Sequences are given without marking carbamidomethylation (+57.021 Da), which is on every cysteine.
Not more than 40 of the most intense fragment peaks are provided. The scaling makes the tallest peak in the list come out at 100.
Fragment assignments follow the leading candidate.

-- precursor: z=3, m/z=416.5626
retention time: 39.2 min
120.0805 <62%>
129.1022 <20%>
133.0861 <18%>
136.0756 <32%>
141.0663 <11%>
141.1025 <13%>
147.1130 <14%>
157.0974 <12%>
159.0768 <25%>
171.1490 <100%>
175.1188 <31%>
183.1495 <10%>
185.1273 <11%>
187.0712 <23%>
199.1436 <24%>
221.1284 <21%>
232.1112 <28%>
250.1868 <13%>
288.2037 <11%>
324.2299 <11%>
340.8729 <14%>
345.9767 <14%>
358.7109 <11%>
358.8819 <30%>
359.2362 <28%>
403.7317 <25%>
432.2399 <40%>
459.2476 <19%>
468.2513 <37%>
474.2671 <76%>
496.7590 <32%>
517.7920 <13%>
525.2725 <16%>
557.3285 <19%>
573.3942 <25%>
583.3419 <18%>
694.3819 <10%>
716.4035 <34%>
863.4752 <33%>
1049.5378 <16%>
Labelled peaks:
m/z 175.1188: y1 +R
m/z 288.2037: y2 +L
m/z 359.2362: y3 +A
m/z 474.2671: y4 +D
m/z 716.4035: y5 +K(gg)
m/z 358.7109: y5^2
m/z 863.4752: y6 +F
m/z 432.2399: y6^2
m/z 496.7590: y7^2 +E
m/z 1049.5378: y8 +G
m/z 525.2725: y8^2
m/z 199.1436: b2 +VV
m/z 171.1490: a2
m/z 129.1022: int. VG-CO
m/z 157.0974: int. VG
m/z 159.0768: int. GE-CO
m/z 185.1273: int. AL
m/z 187.0712: int. GE
m/z 120.0805: immonium F
Peptide: VVGEFK(gg)DALR (near certain)
Mods: a diglycine remnant of ubiquitin on K6
Elemental formula: C55H90N16O17
Matched intensity: 60%
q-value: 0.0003
From protein: Autophagy-related protein 101 (ATG101, Q9BSB4)
Species: Homo sapiens

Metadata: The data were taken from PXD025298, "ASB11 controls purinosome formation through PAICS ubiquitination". Sample origin: Homo sapiens. SILAC-labelled (Arg10/Lys6 vs light) human kidney cells treated with 1 mM MG132 for 16 h; urea lysis, Lys-C/trypsin digestion, anti-K-ε-GG ubiquitin remnant enrichment, nanoLC-MS/MS on Orbitrap Elite. Cleavage enzyme: trypsin. Precursors were fragmented using HCD.